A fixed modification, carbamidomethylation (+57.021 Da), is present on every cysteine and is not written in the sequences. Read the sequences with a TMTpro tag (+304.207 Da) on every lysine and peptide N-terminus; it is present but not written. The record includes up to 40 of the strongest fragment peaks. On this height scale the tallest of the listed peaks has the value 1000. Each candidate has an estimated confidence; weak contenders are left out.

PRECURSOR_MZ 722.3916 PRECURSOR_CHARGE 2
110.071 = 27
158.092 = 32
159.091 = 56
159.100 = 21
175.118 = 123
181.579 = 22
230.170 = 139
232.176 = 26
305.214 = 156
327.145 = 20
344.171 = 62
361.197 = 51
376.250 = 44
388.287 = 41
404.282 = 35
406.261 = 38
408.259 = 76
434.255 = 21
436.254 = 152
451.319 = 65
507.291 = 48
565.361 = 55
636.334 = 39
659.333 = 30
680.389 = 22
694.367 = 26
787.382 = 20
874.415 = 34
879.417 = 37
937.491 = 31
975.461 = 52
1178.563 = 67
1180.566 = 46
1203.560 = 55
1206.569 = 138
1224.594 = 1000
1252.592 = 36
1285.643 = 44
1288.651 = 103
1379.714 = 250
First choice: MAEQDNK
Certainty: high, 99%
Molecular formula: C48[13C]14H104N12[15N]4O20S; Calculated mass: 1442.7685 Da; Precursor error: +0.1 ppm; Bond coverage: 6 of 6; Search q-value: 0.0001; Protein: Cytospin-A (Specc1l, Q2KN98)
Peak annotations:
* 305.21 = intact tag
* 408.26 = a1
* 436.25 = b1
* 451.32 = y1
* 507.29 = b2
* 565.36 = y2
* 636.33 = b3
* 680.39 = y3
* 879.42 = b5
* 937.49 = y5

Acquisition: Organism of origin: Mus musculus. The sample: material: chondrocytes; extract: total protein (unenriched); fraction: 11. The peptides result from digestion with trypsin. Measurements were performed with Orbitrap Fusion Lumos as the instrument.